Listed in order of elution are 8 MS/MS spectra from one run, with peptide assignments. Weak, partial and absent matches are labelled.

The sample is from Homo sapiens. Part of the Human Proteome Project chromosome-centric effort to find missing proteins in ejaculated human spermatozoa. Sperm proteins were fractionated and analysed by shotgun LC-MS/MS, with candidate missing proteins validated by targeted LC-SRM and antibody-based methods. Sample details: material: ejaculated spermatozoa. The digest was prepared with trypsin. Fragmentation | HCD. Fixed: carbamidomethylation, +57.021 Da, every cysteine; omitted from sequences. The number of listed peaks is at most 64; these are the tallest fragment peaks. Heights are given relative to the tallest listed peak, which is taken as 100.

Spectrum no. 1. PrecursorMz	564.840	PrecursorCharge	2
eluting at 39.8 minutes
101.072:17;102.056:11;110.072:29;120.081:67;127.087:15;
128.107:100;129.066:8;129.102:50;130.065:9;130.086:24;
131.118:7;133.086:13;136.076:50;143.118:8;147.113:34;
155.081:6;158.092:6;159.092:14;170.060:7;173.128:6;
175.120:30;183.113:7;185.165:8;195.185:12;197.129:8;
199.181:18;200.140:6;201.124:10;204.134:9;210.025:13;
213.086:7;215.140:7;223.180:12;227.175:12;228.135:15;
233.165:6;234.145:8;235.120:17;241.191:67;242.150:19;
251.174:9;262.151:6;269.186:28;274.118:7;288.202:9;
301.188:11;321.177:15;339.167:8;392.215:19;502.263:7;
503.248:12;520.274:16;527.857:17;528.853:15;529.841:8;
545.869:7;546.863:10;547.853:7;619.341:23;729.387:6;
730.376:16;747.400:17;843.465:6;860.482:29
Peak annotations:
y1 +K 147.113
y2 +S 234.145
y3 +S 321.177
y4 +A 392.215
y5 +Q 520.274
y6 +V 619.341
y7 +Q 747.400
y8 +L 860.482
b2 +(+42.01)-LL 269.186
y1-H2O 129.102
y1-NH3 130.086
y5-H2O 502.263
y5-NH3 503.248
y7-H2O 729.387
y7-NH3 730.376
y8-NH3 843.465
b2-H2O 251.174
a1 128.107
a2 241.191
int. LL-CO 199.181
int. QV-CO 200.140
int. LL 227.175
int. QV 228.135
int. LQ 242.150
Q immonium 101.072
Candidates:
  (+42.01)-LLLQVQASSK (prob. 90%)

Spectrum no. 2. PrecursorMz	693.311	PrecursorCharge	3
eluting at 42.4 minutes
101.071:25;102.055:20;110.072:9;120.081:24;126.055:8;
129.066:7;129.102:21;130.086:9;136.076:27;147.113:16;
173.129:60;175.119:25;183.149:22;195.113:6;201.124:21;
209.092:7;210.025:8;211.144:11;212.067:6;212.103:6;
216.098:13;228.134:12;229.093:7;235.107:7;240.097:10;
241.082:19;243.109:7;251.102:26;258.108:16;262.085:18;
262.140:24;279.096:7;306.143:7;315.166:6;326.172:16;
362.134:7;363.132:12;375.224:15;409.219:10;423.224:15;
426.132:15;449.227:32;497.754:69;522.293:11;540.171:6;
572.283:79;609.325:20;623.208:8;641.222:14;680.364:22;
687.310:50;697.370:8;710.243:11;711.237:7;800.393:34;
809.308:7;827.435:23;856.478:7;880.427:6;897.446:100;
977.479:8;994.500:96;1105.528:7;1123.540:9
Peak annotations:
y1 +R 175.119
y3 +SF 409.219
y4 +Y 572.283
y5 +D 687.310
y6 +L 800.393
y7 +P 897.446
y7 2+ 449.227
y8 +P 994.500
y8 2+ 497.754
y9 +E 1123.540
b2 +DY 279.096
b3 +M(+15.99) 426.132
b4 +N 540.171
b5 +T 641.222
y7-NH3 880.427
y8-NH3 977.479
y9-H2O 1105.528
b3-CH4SO 362.134
b5-H2O 623.208
b6-H2O 710.243
b7-H2O 809.308
a2 251.102
int. PL-CO 183.149
int. PP 195.113
int. PL 211.144
int. NT 216.098
int. VQ 228.134
int. SF 235.107
int. QE-H2O 240.097
int. QE 258.108
int. M(+15.99)N 262.085
int. SVQ 315.166
int. PLD 326.172
int. M(+15.99)NT 363.132
int. PPLD 423.224
Q immonium 101.071
E immonium 102.055
F immonium 120.081
Y immonium 136.076
Candidates:
  DYM(+15.99)NTSVQEPPLDYSFR (prob. 99%)

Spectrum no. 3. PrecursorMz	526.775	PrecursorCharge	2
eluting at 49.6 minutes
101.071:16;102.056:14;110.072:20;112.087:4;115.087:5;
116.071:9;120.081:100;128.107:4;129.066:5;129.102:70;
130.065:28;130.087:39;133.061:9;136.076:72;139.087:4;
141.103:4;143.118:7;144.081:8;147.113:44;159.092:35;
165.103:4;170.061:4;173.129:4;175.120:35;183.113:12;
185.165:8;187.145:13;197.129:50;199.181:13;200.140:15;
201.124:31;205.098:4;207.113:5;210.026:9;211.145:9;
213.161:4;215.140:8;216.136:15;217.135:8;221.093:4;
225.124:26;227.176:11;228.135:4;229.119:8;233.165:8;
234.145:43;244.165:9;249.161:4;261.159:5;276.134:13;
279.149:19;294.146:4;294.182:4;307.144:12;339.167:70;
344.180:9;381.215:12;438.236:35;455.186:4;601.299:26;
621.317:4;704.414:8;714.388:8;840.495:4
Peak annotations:
y1 +K 147.113
y2 +S 234.145
y3 +F 381.215
y4 +G 438.236
y5 +Y 601.299
y6 +L 714.388
b2 +(-17.03)-QL 225.124
b3 +N 339.167
y1-H2O 129.102
y1-NH3 130.087
y2-H2O 216.136
b2-H2O 207.113
a2 197.129
int. LN-CO 200.140
int. GF 205.098
int. YG 221.093
int. LN 228.135
Q immonium 101.071
F immonium 120.081
Y immonium 136.076
Candidates:
  (-17.03)-QLNLYGFSK (prob. 99%)

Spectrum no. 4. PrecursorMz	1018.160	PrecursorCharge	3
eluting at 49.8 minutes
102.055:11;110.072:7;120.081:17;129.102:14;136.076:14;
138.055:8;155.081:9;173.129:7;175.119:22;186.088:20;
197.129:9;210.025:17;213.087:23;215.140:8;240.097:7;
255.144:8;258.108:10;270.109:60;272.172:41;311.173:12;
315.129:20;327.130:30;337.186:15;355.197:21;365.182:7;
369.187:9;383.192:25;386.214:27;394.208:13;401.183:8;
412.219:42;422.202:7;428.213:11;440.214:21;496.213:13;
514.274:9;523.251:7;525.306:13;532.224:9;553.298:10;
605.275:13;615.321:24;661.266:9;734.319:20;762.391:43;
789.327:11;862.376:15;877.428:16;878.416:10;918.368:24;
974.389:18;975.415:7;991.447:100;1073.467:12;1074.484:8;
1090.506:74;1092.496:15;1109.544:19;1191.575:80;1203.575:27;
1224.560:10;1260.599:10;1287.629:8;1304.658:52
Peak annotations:
y1 +R 175.119
y2 +P 272.172
y3 +N 386.214
y4 +Q 514.274
y5 +T 615.321
y6 +F 762.391
y7 +D 877.428
y8 +N 991.447
y10 +TV 1191.575
y11 +I 1304.658
b3 +(+42.01)-MLN 401.183
y2-NH3 255.144
y3-NH3 369.187
y11-NH3 1287.629
int. GP 155.081
int. IT-H2O 197.129
int. PD 213.087
int. IT 215.140
int. EQ-H2O 240.097
int. EQ 258.108
int. GPD 270.109
int. GPDG 327.130
int. IGPD 383.192
E immonium 102.055
F immonium 120.081
Y immonium 136.076
Candidates:
  (+42.01)-MLNYM(+15.99)EQEVIGPDGIITVNDFTQNPR (prob. 90%)

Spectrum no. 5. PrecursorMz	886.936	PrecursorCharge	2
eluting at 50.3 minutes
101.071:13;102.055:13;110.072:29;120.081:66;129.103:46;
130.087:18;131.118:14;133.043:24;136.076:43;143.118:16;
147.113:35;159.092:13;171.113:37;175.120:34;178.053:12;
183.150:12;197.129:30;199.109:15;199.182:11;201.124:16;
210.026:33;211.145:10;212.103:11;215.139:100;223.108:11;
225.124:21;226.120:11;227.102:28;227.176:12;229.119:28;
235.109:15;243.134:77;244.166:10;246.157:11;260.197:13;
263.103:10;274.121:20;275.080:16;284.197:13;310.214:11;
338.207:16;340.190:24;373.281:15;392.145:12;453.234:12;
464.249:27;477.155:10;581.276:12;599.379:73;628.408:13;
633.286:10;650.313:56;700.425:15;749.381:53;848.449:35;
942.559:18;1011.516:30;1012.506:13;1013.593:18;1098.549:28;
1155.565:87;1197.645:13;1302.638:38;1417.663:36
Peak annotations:
y1 +R 175.120
y4 +TTS 464.249
y6 +GE 650.313
y7 +V 749.381
y8 +V 848.449
y9 +Y 1011.516
y10 +S 1098.549
y11 +G 1155.565
y12 +F 1302.638
y13 +D 1417.663
b2 +EL 243.134
y6-NH3 633.286
b2-H2O 225.124
b3-H2O 338.207
b4-H2O 453.234
a1 102.055
a2 215.139
int. LI-CO 199.182
int. ID-CO 201.124
int. LI 227.176
int. ID 229.119
int. DF-CO 235.109
int. DF 263.103
F immonium 120.081
Y immonium 136.076
Candidates:
  ELIDFGSYVVGETTSR (prob. 99%)

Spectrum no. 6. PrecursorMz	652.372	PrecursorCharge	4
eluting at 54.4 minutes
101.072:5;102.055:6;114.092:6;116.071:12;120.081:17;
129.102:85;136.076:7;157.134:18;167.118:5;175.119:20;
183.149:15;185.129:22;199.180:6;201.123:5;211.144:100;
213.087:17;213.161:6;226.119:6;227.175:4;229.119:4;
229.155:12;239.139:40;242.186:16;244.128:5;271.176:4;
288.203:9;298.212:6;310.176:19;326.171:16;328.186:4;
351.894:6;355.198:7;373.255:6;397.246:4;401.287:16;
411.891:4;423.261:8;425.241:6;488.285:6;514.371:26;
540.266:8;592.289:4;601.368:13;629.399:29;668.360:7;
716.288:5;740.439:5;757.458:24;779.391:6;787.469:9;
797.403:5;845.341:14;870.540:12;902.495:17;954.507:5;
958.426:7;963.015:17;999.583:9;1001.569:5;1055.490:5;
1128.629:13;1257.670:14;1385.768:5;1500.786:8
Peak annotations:
y1 +R 175.119
y2 +L 288.203
y3 +I 401.287
y4 +I 514.371
y5 +D 629.399
y6 +Q 757.458
y7 +I 870.540
y8 +E 999.583
y9 +E 1128.629
y10 +E 1257.670
y11 +K 1385.768
y12 +D 1500.786
y16 2+ 963.015
b3 +(+42.01)-TLA 328.186
y2-NH3 271.176
y16-NH3 2+ 954.507
b2-H2O 239.139
b3-H2O 310.176
b4-H2O 423.261
a1 116.071
a2 229.155
int. LAI 298.212
int. PDI 326.171
int. PDIV 425.241
int. PDIVD 540.266
int. PDIVDK 668.360
Q immonium 101.072
E immonium 102.055
Candidates:
  (+42.01)-TLAIIKPDIVDKEEEIQDIILR (prob. 99%)

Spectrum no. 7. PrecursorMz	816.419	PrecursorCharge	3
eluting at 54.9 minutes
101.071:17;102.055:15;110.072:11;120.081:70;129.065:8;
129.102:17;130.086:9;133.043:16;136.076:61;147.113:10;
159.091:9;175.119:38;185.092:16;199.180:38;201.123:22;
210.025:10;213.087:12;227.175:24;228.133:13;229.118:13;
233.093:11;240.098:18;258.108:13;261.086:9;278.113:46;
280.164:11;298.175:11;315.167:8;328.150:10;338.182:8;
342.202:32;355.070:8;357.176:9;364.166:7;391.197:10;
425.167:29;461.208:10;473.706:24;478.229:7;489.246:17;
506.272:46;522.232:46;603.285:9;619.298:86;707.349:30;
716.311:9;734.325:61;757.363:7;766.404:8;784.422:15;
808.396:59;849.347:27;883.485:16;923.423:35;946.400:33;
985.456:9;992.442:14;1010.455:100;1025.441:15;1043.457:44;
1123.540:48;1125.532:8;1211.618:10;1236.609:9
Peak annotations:
y1 +R 175.119
y2 +Y 338.182
y4 +PA 506.272
y6 +SN 707.349
y7 +T 808.396
y8 +D 923.423
y9 +S 1010.455
y10 +L 1123.540
y11 +L 1236.609
b2 +IL 227.175
b3 +D 342.202
b7 784.422
b8 +V 883.485
b11 +QQ(+0.98)A 1211.618
y4-NH3 489.246
y5-NH3 603.285
y9-H2O 992.442
b7-H2O 766.404
a2 199.180
int. LS 201.123
int. IN 228.133
int. LD 229.118
int. QQ(+0.98) 258.108
int. INS 315.167
int. VQQ(+0.98) 357.176
Q immonium 101.071
Y immonium 136.076
Candidates:
  ILDINSQVQQ(+0.98)ALLSDTSNPAYR (prob. 50%)
  ILDINSQVQ(+0.98)QALLSDTSNPAYR (prob. 45%)

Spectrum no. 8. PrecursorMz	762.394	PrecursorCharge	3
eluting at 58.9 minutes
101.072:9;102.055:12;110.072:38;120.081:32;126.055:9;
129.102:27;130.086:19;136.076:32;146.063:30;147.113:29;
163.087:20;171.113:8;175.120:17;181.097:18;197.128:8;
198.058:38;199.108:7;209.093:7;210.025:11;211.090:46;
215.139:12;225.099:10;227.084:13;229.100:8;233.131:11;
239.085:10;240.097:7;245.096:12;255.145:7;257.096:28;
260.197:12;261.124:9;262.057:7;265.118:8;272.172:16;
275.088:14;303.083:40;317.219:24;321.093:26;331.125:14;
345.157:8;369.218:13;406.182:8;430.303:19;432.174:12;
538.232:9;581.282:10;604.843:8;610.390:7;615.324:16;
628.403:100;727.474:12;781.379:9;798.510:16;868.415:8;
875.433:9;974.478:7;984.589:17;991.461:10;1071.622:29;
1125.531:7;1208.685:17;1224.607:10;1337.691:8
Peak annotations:
y1 +K 147.113
y2 +L 260.197
y3 +G 317.219
y4 +L 430.303
y6 +PT 628.403
y7 +V 727.474
y8 +A 798.510
y9 +W 984.589
y10 +S 1071.622
y11 +H 1208.685
y11 2+ 604.843
b2 +(+42.01)-MM(+15.99) 321.093
y1-H2O 129.102
y1-NH3 130.086
y6-H2O 610.390
b2-CH4SO 257.096
b2-H2O 303.083
a1 146.063
a3 406.182
int. AV 171.113
int. PT-H2O 181.097
int. VP 197.128
int. PT 199.108
int. IT 215.139
int. HS 225.099
int. SQD 331.125
int. SWA 345.157
int. TSQD 432.174
Q immonium 101.072
H immonium 110.072
Candidates:
  (+42.01)-MM(+15.99)ITSQDVLHSWAVPTLGLK (prob. 60%)
  (+42.01)-M(+15.99)MITSQDVLHSWAVPTLGLK (prob. 40%)